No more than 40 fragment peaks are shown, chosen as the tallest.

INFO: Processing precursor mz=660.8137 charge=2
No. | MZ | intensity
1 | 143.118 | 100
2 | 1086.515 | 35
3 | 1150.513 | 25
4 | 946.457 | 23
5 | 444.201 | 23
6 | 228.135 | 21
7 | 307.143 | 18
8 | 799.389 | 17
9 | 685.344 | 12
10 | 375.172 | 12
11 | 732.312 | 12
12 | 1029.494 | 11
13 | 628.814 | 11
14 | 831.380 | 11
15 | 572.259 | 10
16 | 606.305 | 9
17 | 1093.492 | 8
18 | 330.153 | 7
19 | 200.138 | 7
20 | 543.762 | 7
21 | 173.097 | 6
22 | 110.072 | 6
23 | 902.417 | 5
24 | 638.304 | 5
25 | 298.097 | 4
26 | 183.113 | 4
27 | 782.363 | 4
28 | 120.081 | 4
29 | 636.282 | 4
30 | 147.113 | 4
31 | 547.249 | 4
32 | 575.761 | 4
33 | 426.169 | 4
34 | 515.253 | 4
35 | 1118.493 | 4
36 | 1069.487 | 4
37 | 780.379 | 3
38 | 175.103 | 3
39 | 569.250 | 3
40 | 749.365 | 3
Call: [Carbamidomethyl]-LGM[Oxidation]FNIQHC[Carbamidomethyl]K
Estimated probability: 85%
Modifications: carbamidomethylation on the N-terminus, oxidation on M3 and carbamidomethylation on C9; Monoisotopic mass: 1319.6115 Da; Explained intensity: 83%; Backbone bonds with an ion: 9 of 9; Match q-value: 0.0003; Protein match: Alpha-1-antitrypsin (SERPINA1, P01009); Protein's organism: Homo sapiens; Neutral mass: 1319.613 Da; Stretches of unproven order: none
Fragment assignments: 110.072 H immonium, 120.081 F immonium, 143.118 a1, 147.113 y1, 200.138 a2, 228.135 b2, 298.097 int. HC[Carbamidomethyl], 307.143 y2, 375.172 b3, 444.201 y3, 515.253 y8-CH4SO^2+, 543.762 y9-CH4SO^2+, 547.249 y8^2+, 572.259 y4, 575.761 y9^2+, 628.814 precursor-CH4SO^2+, 636.282 b5, 685.344 y5, 749.365 b6, 782.363 y6-NH3, 799.389 y6, 946.457 y7, 1029.494 y8-CH4SO, 1086.515 y9-CH4SO, 1093.492 y8, 1150.513 y9

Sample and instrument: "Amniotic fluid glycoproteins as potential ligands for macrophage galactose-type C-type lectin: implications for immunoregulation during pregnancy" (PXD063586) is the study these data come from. The biological material was derived from Homo sapiens. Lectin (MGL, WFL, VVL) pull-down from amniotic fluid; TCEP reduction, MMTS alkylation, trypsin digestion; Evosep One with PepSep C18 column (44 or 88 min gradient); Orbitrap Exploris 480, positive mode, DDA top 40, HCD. The digestion used trypsin. Instrument: Orbitrap Exploris 480.